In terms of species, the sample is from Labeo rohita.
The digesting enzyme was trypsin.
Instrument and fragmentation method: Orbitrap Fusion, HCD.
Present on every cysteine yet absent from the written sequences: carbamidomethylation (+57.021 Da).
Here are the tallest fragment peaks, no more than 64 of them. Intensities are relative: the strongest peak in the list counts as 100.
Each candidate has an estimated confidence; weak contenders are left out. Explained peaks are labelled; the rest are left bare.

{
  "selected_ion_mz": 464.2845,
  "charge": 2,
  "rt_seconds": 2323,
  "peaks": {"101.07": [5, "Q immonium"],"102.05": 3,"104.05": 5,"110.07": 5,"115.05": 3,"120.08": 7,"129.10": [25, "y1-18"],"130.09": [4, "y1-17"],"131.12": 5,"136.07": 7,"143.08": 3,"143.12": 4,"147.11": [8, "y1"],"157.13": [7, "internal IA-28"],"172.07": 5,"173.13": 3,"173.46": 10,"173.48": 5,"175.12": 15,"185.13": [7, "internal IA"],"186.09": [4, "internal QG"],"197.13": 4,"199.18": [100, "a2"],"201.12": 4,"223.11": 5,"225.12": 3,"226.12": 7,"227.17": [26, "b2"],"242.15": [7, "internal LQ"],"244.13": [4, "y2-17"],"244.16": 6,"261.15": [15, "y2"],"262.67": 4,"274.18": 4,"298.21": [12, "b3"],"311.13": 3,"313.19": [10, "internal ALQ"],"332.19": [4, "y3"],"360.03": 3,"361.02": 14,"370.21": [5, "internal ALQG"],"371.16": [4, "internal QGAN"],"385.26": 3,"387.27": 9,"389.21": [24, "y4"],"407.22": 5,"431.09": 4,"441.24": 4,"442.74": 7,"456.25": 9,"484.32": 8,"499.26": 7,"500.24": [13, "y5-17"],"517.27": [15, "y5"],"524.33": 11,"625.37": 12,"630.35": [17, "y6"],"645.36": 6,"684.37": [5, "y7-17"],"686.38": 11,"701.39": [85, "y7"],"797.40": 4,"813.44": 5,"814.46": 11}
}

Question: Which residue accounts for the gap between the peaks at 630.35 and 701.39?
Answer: It works out to 71.04, which fits alanine (A) (residue mass 71.04).

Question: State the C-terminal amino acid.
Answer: K (lysine).

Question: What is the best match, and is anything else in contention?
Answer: LIALQGANK
Estimated probability: 99%
Alternatives: nothing close

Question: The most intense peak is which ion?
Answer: That's a2 at m/z 199.18, in other words the first 2 residues (LI), charge 1+, minus CO.

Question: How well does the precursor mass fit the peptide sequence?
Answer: The expected m/z is 464.2847, making the error -0.5 ppm.

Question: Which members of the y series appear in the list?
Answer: y1, y2, y3, y4, y5, y6 and y7.

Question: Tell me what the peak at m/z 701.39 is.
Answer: The signal at m/z 701.39 corresponds to y7, namely the last 7 residues (ALQGANK), charge 1+.